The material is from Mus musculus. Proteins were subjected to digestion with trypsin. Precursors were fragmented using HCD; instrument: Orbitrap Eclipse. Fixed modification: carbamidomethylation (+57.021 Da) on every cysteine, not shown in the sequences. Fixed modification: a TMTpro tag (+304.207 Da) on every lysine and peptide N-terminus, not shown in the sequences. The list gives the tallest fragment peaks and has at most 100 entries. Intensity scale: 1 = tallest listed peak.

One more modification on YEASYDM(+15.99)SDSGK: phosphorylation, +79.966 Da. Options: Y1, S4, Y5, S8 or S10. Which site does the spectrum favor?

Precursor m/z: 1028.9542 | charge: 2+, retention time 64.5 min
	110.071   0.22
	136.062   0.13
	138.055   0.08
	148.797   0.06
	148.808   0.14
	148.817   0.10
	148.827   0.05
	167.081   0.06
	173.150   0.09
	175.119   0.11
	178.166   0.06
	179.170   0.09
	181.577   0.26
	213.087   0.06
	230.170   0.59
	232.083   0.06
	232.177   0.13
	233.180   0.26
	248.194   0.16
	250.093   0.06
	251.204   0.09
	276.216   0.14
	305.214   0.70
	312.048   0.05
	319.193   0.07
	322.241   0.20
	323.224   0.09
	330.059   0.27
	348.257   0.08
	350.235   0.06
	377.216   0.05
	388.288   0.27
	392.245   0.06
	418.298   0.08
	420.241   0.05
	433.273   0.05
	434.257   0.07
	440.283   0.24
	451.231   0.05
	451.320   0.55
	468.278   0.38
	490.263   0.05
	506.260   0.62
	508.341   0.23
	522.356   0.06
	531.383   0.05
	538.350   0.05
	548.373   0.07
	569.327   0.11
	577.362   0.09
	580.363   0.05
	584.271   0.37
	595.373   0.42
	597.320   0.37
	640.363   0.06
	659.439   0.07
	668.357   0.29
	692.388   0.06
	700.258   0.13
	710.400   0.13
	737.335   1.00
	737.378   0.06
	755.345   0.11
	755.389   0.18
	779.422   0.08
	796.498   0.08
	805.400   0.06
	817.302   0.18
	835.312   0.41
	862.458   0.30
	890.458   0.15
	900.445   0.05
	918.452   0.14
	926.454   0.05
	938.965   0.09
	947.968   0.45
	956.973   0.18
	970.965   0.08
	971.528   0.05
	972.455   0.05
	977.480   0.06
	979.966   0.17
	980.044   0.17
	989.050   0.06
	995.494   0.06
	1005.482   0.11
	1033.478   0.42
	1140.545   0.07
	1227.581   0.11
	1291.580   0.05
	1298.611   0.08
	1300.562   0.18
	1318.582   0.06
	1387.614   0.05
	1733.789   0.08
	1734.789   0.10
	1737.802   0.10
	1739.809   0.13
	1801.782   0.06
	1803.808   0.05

The site turns out to be S8: YEASYDM(+15.99)S(+79.97)DSGK. Evidence: y3+ at 595.373 and y4+ at 710.400. Fits S8. Does not fit S10. The modification must be on S8, not on Y5, to fit b5+ at 918.452 and b6+ at 1033.478. S8, not S4, is consistent with b4+ at 755.389, b5+ at 918.452 and b6+ at 1033.478.

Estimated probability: 99%
Identified fragments: y1+ = 451.320, y2+ = 508.341, y3+ = 595.373, y4+ = 710.400, b1+ = 468.278, b2+ = 597.320, b3+ = 668.357, b4+ = 755.389, b5+ = 918.452, b6+ = 1033.478, y3-H2O+ = 577.362, y4-H2O+ = 692.388, y5-H3PO4+ = 779.422, y6-H3PO4+ = 926.454, y9-H3PO4+ = 1291.580, b4-H2O+ = 737.378, b5-H2O+ = 900.445, a1+ = 440.283, a2+ = 569.327, a3+ = 640.363, a5+ = 890.458, a6+ = 1005.482, parent-H3PO4++ = 979.966, cleaved tag = 305.214